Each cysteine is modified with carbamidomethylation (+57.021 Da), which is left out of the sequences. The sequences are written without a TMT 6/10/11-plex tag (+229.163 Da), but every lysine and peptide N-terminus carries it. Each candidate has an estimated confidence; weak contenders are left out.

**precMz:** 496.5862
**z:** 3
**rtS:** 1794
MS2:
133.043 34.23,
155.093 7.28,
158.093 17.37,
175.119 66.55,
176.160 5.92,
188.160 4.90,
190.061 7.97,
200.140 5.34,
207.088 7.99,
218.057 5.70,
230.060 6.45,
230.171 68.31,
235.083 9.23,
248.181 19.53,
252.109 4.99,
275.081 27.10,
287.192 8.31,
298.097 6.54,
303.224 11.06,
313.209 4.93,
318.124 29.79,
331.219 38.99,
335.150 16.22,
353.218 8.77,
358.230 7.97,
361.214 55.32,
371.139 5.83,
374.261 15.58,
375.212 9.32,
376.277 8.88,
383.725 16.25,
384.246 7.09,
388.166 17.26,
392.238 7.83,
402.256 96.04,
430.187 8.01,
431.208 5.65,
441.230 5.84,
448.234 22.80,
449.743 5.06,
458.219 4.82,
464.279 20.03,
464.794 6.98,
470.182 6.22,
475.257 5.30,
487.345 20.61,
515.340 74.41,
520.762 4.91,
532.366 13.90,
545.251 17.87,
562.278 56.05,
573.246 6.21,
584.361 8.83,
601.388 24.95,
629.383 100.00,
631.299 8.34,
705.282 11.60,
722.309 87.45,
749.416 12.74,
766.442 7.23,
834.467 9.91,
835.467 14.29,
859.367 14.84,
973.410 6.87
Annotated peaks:
175.119	y1
335.150	y2
448.234	y3
562.278	y4
722.309	y5
859.367	y6
430.187	y6(2+)
973.410	y7
331.219	b1
402.256	b2
515.340	b3
629.383	b4
766.442	b5
383.725	b5(2+)
520.762	b7(2+)
158.093	y1-NH3
318.124	y2-NH3
431.208	y3-NH3
545.251	y4-NH3
705.282	y5-NH3
384.246	b2-H2O
749.416	b5-NH3
375.212	b5-NH3(2+)
303.224	a1
374.261	a2
487.345	a3
601.388	a4
252.109	internal NH
275.081	internal CN
298.097	internal HC
388.166	internal CNL
133.043	Imm-C(cam)
230.171	intact tag
Likeliest peptide: TALNHCNLCR - 0.99
Modified residues: only the fixed ones
Formula: C57[13C]4H103N20[15N]O18S2
Precursor mass error: +2.1 ppm

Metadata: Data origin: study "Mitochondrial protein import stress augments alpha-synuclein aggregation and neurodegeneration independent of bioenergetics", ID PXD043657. Source organism: Mus musculus. Sample conditions: material: spinal cord, Triton X-100 insoluble fraction; extract: 0.5% Triton X-100 insoluble fraction. The enzyme used for digestion was trypsin. Instrument | Orbitrap Fusion Lumos.